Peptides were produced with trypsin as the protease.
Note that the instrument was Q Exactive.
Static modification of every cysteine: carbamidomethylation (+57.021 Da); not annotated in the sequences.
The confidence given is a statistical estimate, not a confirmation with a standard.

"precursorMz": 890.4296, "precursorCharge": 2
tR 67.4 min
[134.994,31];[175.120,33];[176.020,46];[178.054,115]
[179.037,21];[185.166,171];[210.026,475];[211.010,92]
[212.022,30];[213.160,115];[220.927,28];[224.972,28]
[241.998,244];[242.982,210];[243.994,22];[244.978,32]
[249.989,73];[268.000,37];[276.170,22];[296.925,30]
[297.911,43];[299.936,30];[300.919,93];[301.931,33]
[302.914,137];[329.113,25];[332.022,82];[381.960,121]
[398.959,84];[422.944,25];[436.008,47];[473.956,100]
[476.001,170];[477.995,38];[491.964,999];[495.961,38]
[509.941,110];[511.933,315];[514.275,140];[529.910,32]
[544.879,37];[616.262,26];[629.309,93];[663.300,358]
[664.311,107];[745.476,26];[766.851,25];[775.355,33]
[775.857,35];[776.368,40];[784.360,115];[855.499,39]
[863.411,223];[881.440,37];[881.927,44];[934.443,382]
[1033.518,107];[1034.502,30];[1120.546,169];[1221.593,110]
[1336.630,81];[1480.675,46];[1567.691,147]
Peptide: VLSGSDTSVASFDTHTR
P(correct): 99%
Lower-ranked matches: none close
Elemental formula: C74H118N22O29 | Monoisotopic mass: 1778.8435 Da | Bond coverage: 13 of 16 | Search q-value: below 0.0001
Matched peaks: 175.12 [y1], 185.17 [a2], 213.16 [b2], 276.17 [y2], 514.28 [y4], 629.31 [y5], 775.36 [y15-H2O(2+)], 775.86 [y15-NH3(2+)], 776.37 [y6], 784.36 [y15(2+)], 863.41 [y7], 881.44 [precursor-H2O(2+)], 881.93 [precursor-NH3(2+)], 934.44 [y8], 1033.52 [y9], 1120.55 [y10], 1221.59 [y11], 1336.63 [y12], 1480.68 [y14], 1567.69 [y15]